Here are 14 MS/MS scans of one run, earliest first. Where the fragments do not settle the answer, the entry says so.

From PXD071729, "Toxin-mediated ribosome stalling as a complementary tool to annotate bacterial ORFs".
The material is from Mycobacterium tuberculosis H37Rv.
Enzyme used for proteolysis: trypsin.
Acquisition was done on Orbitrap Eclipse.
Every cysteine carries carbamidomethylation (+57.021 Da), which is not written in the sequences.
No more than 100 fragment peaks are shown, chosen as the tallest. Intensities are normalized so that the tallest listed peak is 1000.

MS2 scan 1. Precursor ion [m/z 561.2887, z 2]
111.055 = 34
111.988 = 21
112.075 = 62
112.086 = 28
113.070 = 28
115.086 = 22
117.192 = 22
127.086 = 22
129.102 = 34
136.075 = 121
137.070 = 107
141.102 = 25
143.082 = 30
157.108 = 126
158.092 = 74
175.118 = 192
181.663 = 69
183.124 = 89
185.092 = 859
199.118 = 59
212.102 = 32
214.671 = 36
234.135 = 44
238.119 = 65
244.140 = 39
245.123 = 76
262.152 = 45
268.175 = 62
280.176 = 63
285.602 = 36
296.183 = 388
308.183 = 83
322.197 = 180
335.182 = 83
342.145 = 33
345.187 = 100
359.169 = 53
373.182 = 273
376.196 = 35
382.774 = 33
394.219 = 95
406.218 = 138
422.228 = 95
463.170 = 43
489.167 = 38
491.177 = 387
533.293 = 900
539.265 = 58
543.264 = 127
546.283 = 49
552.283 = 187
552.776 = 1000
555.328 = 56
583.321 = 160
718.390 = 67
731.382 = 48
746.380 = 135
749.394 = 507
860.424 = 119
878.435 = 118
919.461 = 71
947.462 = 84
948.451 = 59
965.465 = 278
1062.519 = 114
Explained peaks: 175.118 y1 +R, 878.435 y7, 965.465 y8 +S, 244.140 b2 +RS, 359.169 b3 +D, 947.462 b8, 157.108 y1-H2O, 158.092 y1-NH3, 345.187 y5-NH3++, 746.380 y6-NH3, 860.424 y7-H2O, 948.451 y8-NH3, 342.145 b3-NH3, 919.461 a8, 552.283 precursor-H2O++, 552.776 precursor-NH3++, 112.086 imm R-NH3
Best match: RSDGLW[+3.9949]EVR, 85%
PTMs: oxidation to kynurenine on W6
Order not shown by the fragments: G4-V8

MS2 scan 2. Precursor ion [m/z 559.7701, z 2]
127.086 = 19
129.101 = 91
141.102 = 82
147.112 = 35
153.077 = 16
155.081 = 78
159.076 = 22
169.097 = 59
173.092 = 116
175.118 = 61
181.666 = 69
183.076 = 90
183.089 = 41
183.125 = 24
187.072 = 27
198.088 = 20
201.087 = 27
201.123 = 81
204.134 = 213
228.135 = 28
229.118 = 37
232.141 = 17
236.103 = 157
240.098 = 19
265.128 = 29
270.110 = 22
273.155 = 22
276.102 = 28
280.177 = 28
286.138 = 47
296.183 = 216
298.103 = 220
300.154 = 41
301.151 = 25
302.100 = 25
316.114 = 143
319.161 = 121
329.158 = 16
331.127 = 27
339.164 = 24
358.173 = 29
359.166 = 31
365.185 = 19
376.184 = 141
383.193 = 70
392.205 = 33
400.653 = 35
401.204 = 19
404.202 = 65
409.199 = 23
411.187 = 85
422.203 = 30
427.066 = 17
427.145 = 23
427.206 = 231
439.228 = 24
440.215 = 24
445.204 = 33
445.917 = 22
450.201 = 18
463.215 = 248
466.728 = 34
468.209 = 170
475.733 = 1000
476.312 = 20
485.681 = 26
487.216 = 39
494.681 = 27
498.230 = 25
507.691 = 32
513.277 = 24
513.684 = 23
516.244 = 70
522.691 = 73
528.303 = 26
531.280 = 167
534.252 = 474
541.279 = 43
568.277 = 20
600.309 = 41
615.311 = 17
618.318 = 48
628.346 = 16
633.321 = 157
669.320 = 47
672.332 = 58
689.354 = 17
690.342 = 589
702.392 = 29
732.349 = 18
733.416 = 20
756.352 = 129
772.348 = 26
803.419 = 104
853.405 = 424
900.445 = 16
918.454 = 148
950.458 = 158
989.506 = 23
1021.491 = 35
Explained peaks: 147.112 y1 +K, 204.134 y2 +G, 319.161 y3 +N[+0.9840], 376.184 y4 +G, 463.215 y5 +S, 534.252 y6 +A, 633.321 y7 +V, 690.342 y8 +G, 803.419 y9 +L, 918.454 y10 +D, 201.087 b2 +EA, 316.114 b3 +D, 129.101 y1-H2O, 301.151 y3-H2O, 358.173 y4-H2O, 445.204 y5-H2O, 516.244 y6-H2O, 615.311 y7-H2O, 672.332 y8-H2O, 900.445 y10-H2O, 183.076 b2-H2O, 298.103 b3-H2O, 411.187 b4-H2O, 468.209 b5-H2O, 173.092 a2, 159.076 int. AS, 187.072 int. AD, 201.123 int. DL-CO, 228.135 int. GVA, 229.118 int. DL, 286.138 int. DLG, 300.154 int. ADL, 331.127 int. ASGN[+0.9840]
Best match: EADLGVASGN[+0.9840]GK, 99%
PTMs: deamidation on N10
Order not shown by the fragments: E1-A2

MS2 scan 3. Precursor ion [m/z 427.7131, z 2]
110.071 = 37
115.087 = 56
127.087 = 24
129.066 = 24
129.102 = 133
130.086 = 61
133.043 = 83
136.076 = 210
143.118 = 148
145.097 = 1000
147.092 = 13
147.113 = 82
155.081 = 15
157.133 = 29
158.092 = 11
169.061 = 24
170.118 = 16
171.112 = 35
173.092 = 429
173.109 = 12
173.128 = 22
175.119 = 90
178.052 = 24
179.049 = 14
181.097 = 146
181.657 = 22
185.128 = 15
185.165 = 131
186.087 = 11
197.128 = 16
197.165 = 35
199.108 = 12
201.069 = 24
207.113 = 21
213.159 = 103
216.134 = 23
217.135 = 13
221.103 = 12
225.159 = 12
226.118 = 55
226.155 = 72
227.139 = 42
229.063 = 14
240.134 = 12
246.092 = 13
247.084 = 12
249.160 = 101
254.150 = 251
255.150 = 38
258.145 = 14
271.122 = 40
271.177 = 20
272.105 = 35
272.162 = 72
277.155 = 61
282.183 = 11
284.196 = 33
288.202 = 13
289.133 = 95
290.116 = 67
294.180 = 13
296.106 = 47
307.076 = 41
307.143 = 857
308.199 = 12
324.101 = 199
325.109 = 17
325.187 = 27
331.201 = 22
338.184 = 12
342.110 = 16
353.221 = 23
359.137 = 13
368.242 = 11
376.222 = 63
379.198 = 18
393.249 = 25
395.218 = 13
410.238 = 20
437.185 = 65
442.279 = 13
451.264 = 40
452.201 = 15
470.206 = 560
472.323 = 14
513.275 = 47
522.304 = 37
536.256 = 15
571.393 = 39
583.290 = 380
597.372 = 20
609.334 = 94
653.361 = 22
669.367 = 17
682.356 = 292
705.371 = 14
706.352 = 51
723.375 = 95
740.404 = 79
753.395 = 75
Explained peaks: 175.119 y1 +R, 288.202 y2 +I, 451.264 y3 +Y, 522.304 y4 +A, 609.334 y5 +S, 723.375 y6 +N, 246.092 b2 +MN, 158.092 y1-NH3, 271.177 y2-NH3, 705.371 y6-H2O, 706.352 y6-NH3, 229.063 b2-NH3, 136.076 imm Y
Best match: MNSAYIR, 90%
PTMs: none
Order not shown by the fragments: none

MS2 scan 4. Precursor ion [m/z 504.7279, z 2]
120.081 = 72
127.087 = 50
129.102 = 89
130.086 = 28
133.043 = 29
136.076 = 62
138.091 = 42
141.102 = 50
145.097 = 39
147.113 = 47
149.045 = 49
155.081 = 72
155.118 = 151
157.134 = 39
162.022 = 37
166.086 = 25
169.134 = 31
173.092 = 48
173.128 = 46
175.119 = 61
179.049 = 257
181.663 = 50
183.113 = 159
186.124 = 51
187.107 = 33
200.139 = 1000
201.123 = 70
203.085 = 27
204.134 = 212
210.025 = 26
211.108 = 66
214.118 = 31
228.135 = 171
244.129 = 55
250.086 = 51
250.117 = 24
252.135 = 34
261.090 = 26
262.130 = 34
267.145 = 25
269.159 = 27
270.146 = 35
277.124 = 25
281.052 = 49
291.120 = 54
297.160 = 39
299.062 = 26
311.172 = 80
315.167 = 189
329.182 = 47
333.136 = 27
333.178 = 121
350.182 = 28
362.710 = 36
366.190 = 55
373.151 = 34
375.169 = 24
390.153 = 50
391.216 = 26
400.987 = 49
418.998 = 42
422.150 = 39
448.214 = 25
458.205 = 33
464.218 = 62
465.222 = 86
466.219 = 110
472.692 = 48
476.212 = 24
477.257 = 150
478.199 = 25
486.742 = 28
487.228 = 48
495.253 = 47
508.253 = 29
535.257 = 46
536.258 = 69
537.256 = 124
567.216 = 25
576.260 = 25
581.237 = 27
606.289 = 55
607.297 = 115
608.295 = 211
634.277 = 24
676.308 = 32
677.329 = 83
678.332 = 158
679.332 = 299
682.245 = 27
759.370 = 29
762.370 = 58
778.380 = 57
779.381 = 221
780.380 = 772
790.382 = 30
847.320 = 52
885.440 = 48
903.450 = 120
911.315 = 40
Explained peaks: 179.049 y1 +C, 250.086 y2 +A, 228.135 b3 +AGV, 375.169 b4 +M[+15.9949], 476.212 b5 +T, 759.370 b8 +PVS, 311.172 b4-CH4SO, 458.205 b5-H2O, 200.139 a3, 133.043 imm C(cam)
Best match: AGVM[+15.9949]TPVSAC, 65%

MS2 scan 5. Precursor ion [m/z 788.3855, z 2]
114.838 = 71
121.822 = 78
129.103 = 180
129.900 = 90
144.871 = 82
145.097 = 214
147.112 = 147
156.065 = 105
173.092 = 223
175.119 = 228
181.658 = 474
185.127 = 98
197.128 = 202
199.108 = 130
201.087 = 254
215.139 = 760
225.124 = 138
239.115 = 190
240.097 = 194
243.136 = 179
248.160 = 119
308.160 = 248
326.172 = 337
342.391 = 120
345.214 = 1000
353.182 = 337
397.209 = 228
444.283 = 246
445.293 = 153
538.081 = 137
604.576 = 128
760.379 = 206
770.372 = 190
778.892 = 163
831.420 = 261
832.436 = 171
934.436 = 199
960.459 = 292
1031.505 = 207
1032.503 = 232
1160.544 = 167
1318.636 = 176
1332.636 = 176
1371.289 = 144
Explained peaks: 147.112 y1 +K, 248.160 y2 +T, 345.214 y3 +P, 444.283 y4 +V, 760.379 y7 +SND, 831.420 y8 +A, 960.459 y9 +E, 1031.505 y10 +A, 1160.544 y11 +E, 1332.636 y13 +TA, 243.136 b2 +EI, 129.103 y1-H2O, 225.124 b2-H2O, 326.172 b3-H2O, 397.209 b4-H2O, 215.139 a2, 145.097 int. TA-CO, 173.092 int. TA, 197.128 int. VP, 199.108 int. PT, 201.087 int. AE, 1032.503 y10 iso1
Best match: EITAEAEASNDVPTK isolated at M+1, 99%
PTMs: none
Order not shown by the fragments: E1-I2, T3-A4, S9-D11

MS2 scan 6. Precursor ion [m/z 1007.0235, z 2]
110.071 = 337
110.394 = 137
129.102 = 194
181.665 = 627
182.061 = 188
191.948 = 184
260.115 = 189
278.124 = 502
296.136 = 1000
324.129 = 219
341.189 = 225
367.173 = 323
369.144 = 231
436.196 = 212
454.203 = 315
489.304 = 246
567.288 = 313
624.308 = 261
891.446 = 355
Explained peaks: 489.304 y5, 296.136 b3 +ASH, 367.173 b4 +A, 454.203 b5 +S, 567.288 b6 +L, 624.308 b7 +G, 129.102 y1-H2O, 278.124 b3-H2O, 436.196 b5-H2O, 110.071 imm H
Best match: ASHASLGVQVTNDKDTLGAK isolated at M+1, 90%
PTMs: none
Order not shown by the fragments: A1-H3, V8-D15, T16-K20

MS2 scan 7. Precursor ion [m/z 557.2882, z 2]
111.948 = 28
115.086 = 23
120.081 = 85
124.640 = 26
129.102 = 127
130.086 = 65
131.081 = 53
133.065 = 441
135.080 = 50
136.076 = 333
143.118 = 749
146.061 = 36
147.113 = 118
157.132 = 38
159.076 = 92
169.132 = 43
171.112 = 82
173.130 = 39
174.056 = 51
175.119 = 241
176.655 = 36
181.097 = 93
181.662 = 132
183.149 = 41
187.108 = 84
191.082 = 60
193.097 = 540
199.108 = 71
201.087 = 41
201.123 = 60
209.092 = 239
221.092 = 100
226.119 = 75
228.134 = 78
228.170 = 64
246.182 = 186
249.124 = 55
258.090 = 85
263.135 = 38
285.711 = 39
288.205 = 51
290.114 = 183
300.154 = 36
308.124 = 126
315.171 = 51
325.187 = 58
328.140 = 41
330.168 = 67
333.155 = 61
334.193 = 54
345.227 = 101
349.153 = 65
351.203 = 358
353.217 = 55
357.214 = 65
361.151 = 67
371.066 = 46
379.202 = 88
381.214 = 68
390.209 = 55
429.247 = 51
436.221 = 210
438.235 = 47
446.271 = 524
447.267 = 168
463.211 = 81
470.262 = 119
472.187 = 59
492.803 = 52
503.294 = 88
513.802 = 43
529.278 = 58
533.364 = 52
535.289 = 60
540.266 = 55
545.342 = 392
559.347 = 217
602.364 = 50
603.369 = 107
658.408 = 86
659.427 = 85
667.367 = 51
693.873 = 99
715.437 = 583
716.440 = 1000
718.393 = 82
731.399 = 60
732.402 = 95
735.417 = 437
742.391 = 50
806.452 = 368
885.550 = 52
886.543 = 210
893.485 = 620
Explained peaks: 175.119 y1 +R, 288.205 y2 +L, 345.227 y3 +G, 446.271 y4 +T, 545.342 y5 +V, 735.417 y6 +W[+3.9949], 806.452 y7 +A, 893.485 y8 +S, 221.092 b2 +GY, 308.124 b3 +S, 429.247 y4-NH3, 718.393 y6-NH3, 438.235 y8-H2O++, 290.114 b3-H2O, 361.151 b4-H2O, 193.097 a2, 349.153 int. SAW[+3.9949], 136.076 imm Y
Best match: GYSAW[+3.9949]VTGLR, 90%
PTMs: oxidation to kynurenine on W5
Order not shown by the fragments: G1-Y2

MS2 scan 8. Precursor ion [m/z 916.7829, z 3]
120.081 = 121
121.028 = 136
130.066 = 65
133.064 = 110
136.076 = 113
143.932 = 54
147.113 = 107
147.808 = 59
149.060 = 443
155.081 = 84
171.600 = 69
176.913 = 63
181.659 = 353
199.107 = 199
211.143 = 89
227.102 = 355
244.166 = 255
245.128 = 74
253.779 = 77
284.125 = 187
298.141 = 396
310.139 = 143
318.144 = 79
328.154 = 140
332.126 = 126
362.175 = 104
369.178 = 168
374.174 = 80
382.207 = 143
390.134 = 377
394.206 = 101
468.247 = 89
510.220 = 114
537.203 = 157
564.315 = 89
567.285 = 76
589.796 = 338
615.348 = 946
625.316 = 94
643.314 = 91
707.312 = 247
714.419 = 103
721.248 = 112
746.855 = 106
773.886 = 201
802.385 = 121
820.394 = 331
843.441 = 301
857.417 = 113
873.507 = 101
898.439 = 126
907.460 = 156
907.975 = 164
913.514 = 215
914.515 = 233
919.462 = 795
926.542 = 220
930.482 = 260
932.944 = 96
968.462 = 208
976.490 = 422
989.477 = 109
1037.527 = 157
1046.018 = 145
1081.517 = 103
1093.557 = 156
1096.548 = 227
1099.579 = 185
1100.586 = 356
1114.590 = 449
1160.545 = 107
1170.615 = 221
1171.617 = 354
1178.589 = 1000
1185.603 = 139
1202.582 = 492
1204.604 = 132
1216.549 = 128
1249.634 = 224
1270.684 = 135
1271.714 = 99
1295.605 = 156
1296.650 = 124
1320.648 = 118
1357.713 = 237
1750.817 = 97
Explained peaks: 147.113 y1 +K, 394.206 y3 +GW[+3.9949], 564.315 y5 +GL, 968.462 y8 +EQM[+15.9949], 1081.517 y9 +L, 1178.589 y10 +P, 589.796 y10++, 1249.634 y11 +A, 625.316 y11++, 1320.648 y12 +A, 773.886 y14++ +PE, 707.312 b8, 820.394 b9 +L, 919.462 b10 +V, 976.490 b11 +G, 1202.582 b13 +PE, 1114.590 y10-CH4SO, 802.385 b9-H2O, 284.125 int. PAD, 298.141 int. PEA, 369.178 int. PEAA, 468.247 int. PLEQ
Best match: THGAGPADLVGPEPEAAPLEQM[+15.9949]GLGW[+3.9949]K, 85%
PTMs: oxidation on M22 and oxidation to kynurenine on W26
Order not shown by the fragments: T1-D8, P12-E13, P14-E15, E20-M22, G23-L24, G25-W26

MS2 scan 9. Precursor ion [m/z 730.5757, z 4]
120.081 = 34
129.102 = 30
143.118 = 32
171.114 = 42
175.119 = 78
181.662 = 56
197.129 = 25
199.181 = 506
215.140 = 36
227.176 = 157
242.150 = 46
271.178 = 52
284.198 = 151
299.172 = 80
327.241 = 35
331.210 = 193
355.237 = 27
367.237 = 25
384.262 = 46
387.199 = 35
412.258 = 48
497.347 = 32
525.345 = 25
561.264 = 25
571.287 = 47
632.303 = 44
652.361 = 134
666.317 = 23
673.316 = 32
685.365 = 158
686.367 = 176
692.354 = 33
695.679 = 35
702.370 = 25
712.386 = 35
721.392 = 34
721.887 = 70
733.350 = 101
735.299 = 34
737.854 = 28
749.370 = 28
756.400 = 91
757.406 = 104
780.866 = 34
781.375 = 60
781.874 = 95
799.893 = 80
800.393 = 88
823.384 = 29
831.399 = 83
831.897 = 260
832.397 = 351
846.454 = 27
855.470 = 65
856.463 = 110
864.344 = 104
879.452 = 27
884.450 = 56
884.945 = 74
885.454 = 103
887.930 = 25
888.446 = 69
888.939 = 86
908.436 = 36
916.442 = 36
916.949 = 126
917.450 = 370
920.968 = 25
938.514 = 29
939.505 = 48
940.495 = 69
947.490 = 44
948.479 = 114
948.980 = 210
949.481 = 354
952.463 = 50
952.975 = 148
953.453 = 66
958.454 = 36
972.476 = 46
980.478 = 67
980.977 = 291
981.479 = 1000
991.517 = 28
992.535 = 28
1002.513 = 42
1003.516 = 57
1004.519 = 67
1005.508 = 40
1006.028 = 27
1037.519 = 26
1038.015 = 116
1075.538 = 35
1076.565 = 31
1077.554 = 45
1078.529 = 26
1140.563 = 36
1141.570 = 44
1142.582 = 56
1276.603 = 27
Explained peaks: 175.119 y1 +R, 331.210 y3 +VG, 561.264 y5 +DD, 632.303 y6 +A, 733.350 y7 +T, 947.490 y9 +TI, 1078.529 y10 +M, 735.299 b14++, 864.344 b16++ +EE, 120.081 imm F
Best match: LDHSEHAGSGEFSDEELMTITADDVGR isolated at M+1, 90%
PTMs: none
Order not shown by the fragments: L1-D14, T19-I20, V25-G26

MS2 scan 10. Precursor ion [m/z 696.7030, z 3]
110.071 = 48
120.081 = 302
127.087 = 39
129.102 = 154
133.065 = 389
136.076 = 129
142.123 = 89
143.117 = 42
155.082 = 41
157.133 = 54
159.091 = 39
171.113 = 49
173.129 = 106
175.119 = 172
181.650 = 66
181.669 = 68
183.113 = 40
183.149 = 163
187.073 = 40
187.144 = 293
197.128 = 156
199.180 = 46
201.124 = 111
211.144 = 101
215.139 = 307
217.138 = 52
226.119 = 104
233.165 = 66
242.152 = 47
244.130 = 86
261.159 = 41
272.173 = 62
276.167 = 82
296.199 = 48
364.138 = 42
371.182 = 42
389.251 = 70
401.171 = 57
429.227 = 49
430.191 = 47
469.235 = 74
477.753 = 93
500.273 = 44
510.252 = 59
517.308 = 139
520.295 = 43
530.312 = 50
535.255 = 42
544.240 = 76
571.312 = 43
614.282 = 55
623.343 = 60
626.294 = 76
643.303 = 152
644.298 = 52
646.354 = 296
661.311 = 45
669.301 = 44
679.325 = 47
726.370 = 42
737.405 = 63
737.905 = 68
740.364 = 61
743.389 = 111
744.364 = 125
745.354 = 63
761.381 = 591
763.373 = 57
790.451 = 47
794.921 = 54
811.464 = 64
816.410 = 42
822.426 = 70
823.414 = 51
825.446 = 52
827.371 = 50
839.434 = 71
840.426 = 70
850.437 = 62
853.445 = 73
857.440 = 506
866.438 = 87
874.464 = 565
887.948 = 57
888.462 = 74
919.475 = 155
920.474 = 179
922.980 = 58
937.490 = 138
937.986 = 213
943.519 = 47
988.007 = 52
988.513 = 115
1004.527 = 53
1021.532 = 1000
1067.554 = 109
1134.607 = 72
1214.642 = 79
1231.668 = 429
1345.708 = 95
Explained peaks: 175.119 y1 +R, 276.167 y2 +T, 389.251 y3 +L, 517.308 y4 +Q, 646.354 y5 +E, 761.381 y6 +D, 874.464 y7 +L, 1021.532 y8 +F, 1134.607 y9 +L, 1231.668 y10 +P, 1345.708 y11 +N, 737.405 y12++ +K, 794.921 y13++ +D, 887.948 y15++ +DA, 937.490 y16++ +V, 988.007 y17++ +T, 215.139 b2 +IT, 429.227 b4 +VD, 500.273 b5 +A, 743.389 b7 +DK, 857.440 b8 +N, 477.753 b9++ +P, 1067.554 b10 +L, 1214.642 b11 +F, 850.437 b15++, 744.364 y6-NH3, 197.128 b2-H2O, 296.199 b3-H2O, 726.370 b7-NH3, 839.434 b8-H2O, 840.426 b8-NH3, 469.235 b9-NH3++, 187.144 a2, 173.129 int. TV-CO, 183.113 int. TV-H2O, 183.149 int. PL-CO, 187.073 int. DA, 201.124 int. TV, 211.144 int. PL, 233.165 int. LF-CO, 242.152 int. QL, 244.130 int. DK, 261.159 int. LF, 430.191 int. DADK, 120.081 imm F, 737.905 y12++ iso1, 937.986 y16++ iso1, 988.513 y17++ iso1
Best match: ITVDADKNPLFLDEQLTR, 99%
PTMs: none
Order not shown by the fragments: none

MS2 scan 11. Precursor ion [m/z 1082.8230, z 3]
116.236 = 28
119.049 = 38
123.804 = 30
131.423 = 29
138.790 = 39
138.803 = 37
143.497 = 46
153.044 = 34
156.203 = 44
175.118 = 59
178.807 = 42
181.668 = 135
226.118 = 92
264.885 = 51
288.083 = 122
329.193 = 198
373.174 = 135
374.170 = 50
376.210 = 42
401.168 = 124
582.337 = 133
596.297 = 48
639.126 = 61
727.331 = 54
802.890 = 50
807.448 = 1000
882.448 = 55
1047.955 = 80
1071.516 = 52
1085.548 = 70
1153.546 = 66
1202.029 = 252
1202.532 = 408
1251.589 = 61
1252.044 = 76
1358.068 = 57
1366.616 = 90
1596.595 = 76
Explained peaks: 175.118 y1 +R, 329.193 y3 +PG, 582.337 y6 +PGV, 807.448 y8 +PQ, 1085.548 y10 +YD, 1202.029 y20++, 1366.616 y23++ +TEV, 288.083 b3 +GDD, 401.168 b4 +L, 373.174 a4, 226.118 int. PQ, 1202.532 y20++ iso1
Best match: GDDLITEVPPDRWDCDEFYDPQPGVPGR isolated at M+1, 90%
PTMs: only the fixed ones
Order not shown by the fragments: G1-D3, T6-V8, P9-F18, Y19-D20, P21-Q22, P23-V25, P26-G27

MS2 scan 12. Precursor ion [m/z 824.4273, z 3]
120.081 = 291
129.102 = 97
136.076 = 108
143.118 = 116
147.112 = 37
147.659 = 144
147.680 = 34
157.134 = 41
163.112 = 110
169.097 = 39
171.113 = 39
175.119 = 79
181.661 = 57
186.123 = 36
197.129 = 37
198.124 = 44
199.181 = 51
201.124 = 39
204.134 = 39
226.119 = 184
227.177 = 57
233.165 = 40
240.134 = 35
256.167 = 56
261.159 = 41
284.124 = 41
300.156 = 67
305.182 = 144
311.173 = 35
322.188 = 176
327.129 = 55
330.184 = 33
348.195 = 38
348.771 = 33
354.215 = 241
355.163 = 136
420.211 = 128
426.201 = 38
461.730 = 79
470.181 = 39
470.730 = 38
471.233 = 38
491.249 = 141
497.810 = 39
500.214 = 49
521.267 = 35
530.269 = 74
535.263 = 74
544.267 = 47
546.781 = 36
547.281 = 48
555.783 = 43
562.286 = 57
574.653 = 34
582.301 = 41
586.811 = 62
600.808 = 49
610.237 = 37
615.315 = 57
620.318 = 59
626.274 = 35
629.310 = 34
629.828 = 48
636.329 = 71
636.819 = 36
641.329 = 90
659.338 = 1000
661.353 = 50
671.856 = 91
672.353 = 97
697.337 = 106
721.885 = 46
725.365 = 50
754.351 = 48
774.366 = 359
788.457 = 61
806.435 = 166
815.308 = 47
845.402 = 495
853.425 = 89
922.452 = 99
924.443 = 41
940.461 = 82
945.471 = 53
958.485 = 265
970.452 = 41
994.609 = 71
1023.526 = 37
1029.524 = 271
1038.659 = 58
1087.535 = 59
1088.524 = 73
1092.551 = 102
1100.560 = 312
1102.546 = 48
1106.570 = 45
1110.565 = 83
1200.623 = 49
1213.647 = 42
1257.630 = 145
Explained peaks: 147.112 y1 +K, 204.134 y2 +G, 305.182 y3 +T, 420.211 y4 +D, 491.249 y5 +A, 562.286 y6 +A, 659.338 y7 +P, 774.366 y8 +D, 845.402 y9 +A, 958.485 y10 +L, 1029.524 y11 +A, 1100.560 y12 +A, 1213.647 y13 +I, 171.113 b2 +GI, 1023.526 b10, 1110.565 b11 +S, 555.783 b11++, 1257.630 b12 +F, 129.102 y1-H2O, 186.123 y2-H2O, 544.267 y6-H2O, 641.329 y7-H2O, 471.233 y10-NH3++, 671.856 y14-H2O++, 672.353 y14-NH3++, 1092.551 b11-H2O, 546.781 b11-H2O++, 620.318 b12-H2O++, 143.118 a2, 169.097 int. PA, 198.124 int. PQ-CO, 226.119 int. PQ, 233.165 int. FI-CO, 240.134 int. PAA, 256.167 int. IAA, 261.159 int. FI, 284.124 int. ADP, 300.156 int. LAD, 330.184 int. SFI-H2O, 348.195 int. SFI, 354.215 int. PQK, 355.163 int. ADPA, 697.337 int. PQKPMD, 120.081 imm F, 547.281 b11-H2O++ iso1
Best match: GIPQKPMDGVSFIAALADPAADTGK isolated at M+1, 99%
PTMs: none
Order not shown by the fragments: G1-I2, P3-V10

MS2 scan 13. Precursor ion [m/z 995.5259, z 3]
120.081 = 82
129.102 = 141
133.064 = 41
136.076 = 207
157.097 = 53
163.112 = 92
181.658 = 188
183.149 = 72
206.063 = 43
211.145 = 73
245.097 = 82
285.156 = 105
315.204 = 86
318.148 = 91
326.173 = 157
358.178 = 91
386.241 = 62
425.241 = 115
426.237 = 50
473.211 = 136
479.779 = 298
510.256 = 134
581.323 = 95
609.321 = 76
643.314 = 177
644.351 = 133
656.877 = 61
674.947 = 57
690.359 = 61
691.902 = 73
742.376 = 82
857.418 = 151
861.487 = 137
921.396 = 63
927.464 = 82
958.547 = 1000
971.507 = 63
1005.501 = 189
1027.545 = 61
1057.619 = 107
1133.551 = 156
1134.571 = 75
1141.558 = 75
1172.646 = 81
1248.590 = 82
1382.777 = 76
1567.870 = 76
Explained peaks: 315.204 y3 +PAK, 386.241 y4 +A, 958.547 y10, 479.779 y10++, 1057.619 y11 +V, 1172.646 y12 +D, 1382.777 y14 +PL, 691.902 y14++, 157.097 b2 +GV, 285.156 b3 +Q, 927.464 b9, 1141.558 b11 +VD, 129.102 a2, 183.149 int. LP-CO, 211.145 int. LP, 245.097 int. PM[+15.9949], 326.173 int. PLD, 358.178 int. PM[+15.9949]L, 425.241 int. PLDV, 473.211 int. PM[+15.9949]LD, 510.256 int. PSPLD, 643.314 int. PM[+15.9949]LDAV, 136.076 imm Y
Best match: GVQPM[+15.9949]LDAVVDYLPSPLDVPPAIGHAPAK isolated at M+1, 90%
PTMs: oxidation on M5
Order not shown by the fragments: G1-V2, P4-V9, V10-D11, Y12-S15, P16-L17, P20-H25, P27-K29

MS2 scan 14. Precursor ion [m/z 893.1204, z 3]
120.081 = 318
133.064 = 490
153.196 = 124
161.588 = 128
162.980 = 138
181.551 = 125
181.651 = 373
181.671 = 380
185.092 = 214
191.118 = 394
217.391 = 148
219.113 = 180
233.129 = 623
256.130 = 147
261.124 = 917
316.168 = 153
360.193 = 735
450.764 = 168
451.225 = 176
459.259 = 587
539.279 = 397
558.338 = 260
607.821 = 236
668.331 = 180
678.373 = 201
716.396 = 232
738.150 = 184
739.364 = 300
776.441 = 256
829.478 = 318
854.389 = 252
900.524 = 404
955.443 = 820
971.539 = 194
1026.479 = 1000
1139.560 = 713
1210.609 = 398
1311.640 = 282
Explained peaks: 539.279 y4, 668.331 y5 +E, 739.364 y6 +A, 854.389 y7 +D, 955.443 y8 +T, 1026.479 y9 +A, 1139.560 y10 +L, 1210.609 y11 +A, 1311.640 y12 +T, 219.113 b2 +AF, 316.168 b3 +P, 776.441 b7, 191.118 a2, 233.129 int. PY-CO, 261.124 int. PY, 360.193 int. PYV, 459.259 int. PYVV, 120.081 imm F
Best match: AFPYVVVTGIAM[+15.9949]TTALATDAETTW[+3.9949]K, 85%
PTMs: oxidation on M12 and oxidation to kynurenine on W24
Order not shown by the fragments: A1-F2, Y4-V7, T8-T13, T22-K25